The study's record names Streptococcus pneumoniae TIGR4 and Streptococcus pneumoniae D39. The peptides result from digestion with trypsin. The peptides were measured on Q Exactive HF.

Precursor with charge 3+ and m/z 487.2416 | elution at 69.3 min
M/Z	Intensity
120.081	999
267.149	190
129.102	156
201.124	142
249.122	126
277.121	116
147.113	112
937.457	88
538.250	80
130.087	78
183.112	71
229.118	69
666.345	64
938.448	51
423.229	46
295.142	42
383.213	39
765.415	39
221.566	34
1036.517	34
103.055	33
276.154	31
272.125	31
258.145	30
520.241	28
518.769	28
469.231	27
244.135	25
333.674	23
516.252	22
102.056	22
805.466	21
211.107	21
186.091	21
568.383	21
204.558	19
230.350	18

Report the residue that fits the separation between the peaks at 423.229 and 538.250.
Observed 115.021, residue mass 115.027, matched to aspartate (D).

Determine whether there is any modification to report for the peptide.
None.

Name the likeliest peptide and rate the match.
FFEVGDVKDFEK (99%)

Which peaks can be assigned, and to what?
E immonium at 102.06 | F immonium at 120.08 | y1-H2O at 129.10 | y1-NH3 at 130.09 | y1 at 147.11 | int. EV-CO at 201.12 | int. EV-H2O at 211.11 | int. EV at 229.12 | y2-H2O at 258.15 | a2 at 267.15 | int. VGD at 272.13 | y2 at 276.15 | b2 at 295.14 | y5++ at 333.67 | y6++ at 383.21 | y3 at 423.23 | y8++ at 469.23 | y9++ at 518.77 | y4-H2O at 520.24 | y4 at 538.25 | y5 at 666.35 | y6 at 765.42 | y8 at 937.46 | y9 at 1036.52